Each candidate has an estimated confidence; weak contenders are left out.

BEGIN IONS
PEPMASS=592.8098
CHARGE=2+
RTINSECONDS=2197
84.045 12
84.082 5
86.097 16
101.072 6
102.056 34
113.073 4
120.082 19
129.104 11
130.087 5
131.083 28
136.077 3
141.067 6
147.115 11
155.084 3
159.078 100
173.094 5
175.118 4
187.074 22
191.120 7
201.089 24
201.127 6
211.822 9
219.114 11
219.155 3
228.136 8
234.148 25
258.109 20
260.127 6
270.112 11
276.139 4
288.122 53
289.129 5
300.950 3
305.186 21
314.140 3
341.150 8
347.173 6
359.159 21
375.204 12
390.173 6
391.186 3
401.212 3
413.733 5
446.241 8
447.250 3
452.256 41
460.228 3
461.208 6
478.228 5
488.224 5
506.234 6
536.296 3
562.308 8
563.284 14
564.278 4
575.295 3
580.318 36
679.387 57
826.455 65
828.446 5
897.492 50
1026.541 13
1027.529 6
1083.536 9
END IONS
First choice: TGEAFVQFASK (confident, 99%)
Mods: none; Theoretical neutral mass: 1183.5873 Da; Precursor error: +14.9 ppm; Explained intensity: 84%; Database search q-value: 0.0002; Source protein: Heterogeneous nuclear ribonucleoprotein H3 (HNRNPH3, P31942); Location: 57-67; Cleavage: one end was not made by the enzyme; Order not shown by the fragments: T1-G2
Interpreted peaks: 84.045 immonium E-H2O, 84.082 immonium K-NH3, 101.072 immonium Q, 102.056 immonium E, 120.082 immonium F, 129.104 y(1)-H2O, 130.087 y(1)-NH3, 131.083 a(2), 141.067 b(2)-H2O, 147.115 y(1), 159.078 b(2), 173.094 int. EA-CO, 187.074 int. GE, 191.120 int. AF-CO, 201.089 int. EA, 219.114 int. AF, 228.136 int. VQ, 234.148 y(2), 258.109 int. GEA, 260.127 a(3), 270.112 b(3)-H2O, 276.139 int. QF, 288.122 b(3), 305.186 y(3), 341.150 b(4)-H2O, 359.159 b(4), 413.733 y(7)++, 452.256 y(4), 488.224 b(5)-H2O, 506.234 b(5), 562.308 y(5)-H2O, 563.284 y(5)-NH3, 580.318 y(5), 679.387 y(6), 826.455 y(7), 897.492 y(8), 1026.541 y(9)

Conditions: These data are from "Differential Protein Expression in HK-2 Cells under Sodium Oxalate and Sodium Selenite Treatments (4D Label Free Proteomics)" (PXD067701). This sample is of Homo sapiens origin. Sample conditions: strain: HK-2; material: cells. Protease for the digest: trypsin. Acquisition details: instrument Q Exactive, fragmentation HCD.